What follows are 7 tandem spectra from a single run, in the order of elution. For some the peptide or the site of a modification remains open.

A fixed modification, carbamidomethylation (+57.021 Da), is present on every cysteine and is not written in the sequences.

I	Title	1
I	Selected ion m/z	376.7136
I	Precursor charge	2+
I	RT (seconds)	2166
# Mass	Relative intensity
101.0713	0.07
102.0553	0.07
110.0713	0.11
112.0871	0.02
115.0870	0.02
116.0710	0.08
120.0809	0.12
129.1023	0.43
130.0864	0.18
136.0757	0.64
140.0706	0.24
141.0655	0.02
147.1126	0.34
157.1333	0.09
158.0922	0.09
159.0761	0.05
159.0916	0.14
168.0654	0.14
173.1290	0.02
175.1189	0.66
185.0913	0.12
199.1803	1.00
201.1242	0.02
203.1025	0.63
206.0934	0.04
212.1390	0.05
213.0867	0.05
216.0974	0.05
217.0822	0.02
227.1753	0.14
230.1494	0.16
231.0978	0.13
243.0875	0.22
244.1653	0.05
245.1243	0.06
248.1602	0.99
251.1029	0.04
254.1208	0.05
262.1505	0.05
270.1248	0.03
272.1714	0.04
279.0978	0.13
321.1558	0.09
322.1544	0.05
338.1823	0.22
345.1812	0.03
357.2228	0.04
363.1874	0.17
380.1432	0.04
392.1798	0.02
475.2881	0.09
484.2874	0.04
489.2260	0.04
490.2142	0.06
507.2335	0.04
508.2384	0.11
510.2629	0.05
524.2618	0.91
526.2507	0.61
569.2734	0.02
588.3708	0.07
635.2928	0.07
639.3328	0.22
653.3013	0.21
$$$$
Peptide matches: unassigned
Precursor neutral mass: 751.413 Da

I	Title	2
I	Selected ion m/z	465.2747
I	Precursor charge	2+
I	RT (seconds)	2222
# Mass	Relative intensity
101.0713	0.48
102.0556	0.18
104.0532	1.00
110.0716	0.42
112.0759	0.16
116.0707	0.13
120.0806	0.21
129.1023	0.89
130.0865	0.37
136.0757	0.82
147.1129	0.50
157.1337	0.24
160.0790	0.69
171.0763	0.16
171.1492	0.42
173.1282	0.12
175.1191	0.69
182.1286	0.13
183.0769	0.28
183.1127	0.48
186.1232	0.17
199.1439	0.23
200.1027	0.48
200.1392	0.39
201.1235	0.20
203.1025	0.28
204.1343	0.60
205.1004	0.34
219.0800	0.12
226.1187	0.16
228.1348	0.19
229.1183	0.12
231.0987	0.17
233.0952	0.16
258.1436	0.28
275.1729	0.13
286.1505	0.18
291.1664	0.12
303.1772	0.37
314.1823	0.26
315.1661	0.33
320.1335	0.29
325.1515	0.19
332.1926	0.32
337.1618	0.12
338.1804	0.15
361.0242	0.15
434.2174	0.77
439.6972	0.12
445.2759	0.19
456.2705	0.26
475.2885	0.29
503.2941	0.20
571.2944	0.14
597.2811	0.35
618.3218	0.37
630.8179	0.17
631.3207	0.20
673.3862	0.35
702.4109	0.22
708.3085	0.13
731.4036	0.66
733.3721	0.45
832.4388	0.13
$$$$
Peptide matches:
1. QVNITVQK | 0.55
Precursor neutral mass: 928.535 Da
Marked peaks: {"101.0713": "a1+", "129.1023": "y1-H2O+", "130.0865": "y1-NH3+", "147.1129": "y1+", "200.1392": "a2+", "228.1348": "b2+", "258.1436": "y2-NH3+", "275.1729": "y2+", "314.1823": "a3+", "325.1515": "b3-NH3+", "456.2705": "p-H2O++", "475.2885": "y4+", "702.4109": "y6+"}

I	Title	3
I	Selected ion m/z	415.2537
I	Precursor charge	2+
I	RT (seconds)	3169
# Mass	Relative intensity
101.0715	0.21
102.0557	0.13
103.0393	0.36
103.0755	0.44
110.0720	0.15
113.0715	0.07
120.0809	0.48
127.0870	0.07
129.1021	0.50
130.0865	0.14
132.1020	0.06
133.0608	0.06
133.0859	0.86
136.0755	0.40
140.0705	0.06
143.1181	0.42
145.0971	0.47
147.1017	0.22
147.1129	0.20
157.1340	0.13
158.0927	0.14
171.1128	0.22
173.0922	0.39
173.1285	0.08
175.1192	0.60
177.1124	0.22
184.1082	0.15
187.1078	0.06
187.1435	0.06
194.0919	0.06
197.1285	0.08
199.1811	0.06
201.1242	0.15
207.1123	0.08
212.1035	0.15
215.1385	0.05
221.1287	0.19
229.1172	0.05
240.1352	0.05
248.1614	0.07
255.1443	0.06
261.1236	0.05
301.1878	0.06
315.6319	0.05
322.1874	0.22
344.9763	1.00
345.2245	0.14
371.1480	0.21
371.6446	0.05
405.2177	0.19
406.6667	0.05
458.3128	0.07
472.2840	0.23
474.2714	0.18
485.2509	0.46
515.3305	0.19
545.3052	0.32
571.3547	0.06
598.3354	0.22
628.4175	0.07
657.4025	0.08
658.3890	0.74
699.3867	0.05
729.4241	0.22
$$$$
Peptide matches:
1. KRAGEIR | 0.55
Precursor neutral mass: 828.493 Da
Marked peaks: {"102.0557": "imm E", "158.0927": "y1-NH3+", "175.1192": "y1+", "474.2714": "y4+", "545.3052": "y5+"}

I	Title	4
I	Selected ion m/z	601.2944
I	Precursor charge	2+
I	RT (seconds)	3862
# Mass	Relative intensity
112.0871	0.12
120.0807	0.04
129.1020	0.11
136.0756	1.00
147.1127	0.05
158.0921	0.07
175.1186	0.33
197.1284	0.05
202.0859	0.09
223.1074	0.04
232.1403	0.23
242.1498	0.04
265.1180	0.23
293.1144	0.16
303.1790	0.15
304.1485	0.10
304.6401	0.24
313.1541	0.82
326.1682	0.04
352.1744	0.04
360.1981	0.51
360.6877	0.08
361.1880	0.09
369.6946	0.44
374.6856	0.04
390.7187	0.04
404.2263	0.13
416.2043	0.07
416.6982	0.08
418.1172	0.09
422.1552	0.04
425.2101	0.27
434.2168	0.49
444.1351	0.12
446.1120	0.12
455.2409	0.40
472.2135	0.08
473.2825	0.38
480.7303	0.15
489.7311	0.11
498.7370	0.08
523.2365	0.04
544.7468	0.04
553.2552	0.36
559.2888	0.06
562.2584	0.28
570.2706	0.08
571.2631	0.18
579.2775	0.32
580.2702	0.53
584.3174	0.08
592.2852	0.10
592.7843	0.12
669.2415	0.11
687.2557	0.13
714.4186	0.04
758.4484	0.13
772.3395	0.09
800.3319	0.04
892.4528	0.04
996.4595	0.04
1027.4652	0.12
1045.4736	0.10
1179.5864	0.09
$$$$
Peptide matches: no reliable match
Precursor neutral mass: 1200.574 Da

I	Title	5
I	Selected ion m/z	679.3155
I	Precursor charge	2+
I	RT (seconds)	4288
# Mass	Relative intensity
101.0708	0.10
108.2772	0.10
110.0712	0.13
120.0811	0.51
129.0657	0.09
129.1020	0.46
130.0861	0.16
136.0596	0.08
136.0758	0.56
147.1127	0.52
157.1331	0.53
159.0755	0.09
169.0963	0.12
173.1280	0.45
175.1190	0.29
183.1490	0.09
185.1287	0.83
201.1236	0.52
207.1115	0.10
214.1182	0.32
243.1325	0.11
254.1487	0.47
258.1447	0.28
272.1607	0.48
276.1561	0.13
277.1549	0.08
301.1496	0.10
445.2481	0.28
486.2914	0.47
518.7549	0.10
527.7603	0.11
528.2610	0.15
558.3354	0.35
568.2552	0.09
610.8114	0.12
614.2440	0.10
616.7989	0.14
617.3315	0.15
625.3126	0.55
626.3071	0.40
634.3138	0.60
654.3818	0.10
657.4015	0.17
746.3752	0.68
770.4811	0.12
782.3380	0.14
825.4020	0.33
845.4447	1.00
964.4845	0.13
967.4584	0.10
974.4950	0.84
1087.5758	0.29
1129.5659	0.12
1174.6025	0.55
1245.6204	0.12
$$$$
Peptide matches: no reliable match
Precursor neutral mass: 1356.616 Da

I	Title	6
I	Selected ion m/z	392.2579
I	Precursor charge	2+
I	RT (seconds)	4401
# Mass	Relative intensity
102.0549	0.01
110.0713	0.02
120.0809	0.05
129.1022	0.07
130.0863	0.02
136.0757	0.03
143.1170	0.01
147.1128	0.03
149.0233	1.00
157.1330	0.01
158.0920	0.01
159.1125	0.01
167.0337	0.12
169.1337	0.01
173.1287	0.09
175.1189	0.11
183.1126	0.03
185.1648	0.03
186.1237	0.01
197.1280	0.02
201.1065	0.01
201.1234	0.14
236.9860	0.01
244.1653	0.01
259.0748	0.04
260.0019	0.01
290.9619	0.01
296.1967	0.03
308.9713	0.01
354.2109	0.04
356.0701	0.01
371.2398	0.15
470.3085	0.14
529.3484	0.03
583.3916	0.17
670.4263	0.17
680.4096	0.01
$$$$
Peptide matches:
1. LSIVPVR | 0.90
Share of listed intensity explained: 42%
Source protein: Small ribosomal subunit protein uS5 (RPS2, P15880)
Precursor neutral mass: 782.501 Da
Marked peaks: {"158.0920": "y1-NH3+", "169.1337": "internal VP-CO", "173.1287": "a2+", "175.1189": "y1+", "183.1126": "b2-H2O+", "197.1280": "internal VP", "201.1234": "b2+", "296.1967": "b3-H2O+", "354.2109": "y3-NH3+", "371.2398": "y3+", "470.3085": "y4+", "583.3916": "y5+", "670.4263": "y6+"}

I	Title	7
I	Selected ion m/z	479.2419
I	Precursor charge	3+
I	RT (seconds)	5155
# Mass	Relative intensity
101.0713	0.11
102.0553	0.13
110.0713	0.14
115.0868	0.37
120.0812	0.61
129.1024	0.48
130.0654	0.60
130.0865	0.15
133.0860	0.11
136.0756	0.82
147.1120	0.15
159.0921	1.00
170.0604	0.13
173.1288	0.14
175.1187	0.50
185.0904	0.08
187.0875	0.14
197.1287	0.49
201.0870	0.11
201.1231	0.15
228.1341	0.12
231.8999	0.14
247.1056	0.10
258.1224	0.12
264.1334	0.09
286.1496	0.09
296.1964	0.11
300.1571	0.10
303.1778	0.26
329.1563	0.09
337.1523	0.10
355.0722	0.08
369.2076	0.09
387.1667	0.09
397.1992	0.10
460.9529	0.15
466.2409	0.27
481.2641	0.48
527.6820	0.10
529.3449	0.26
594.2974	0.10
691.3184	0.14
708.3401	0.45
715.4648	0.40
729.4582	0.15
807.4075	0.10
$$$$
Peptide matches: unassigned
Precursor neutral mass: 1434.704 Da

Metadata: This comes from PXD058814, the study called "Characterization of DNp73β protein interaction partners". Sample from Homo sapiens. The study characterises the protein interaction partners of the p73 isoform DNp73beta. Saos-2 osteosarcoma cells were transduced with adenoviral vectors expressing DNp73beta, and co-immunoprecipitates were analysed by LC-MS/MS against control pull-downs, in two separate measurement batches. Experimental condition: strain: Saos-2; material: cells; extract: co-immunoprecipitate. Proteolysis was carried out with trypsin. The instrument was Q Exactive HF, and the fragmentation method was HCD.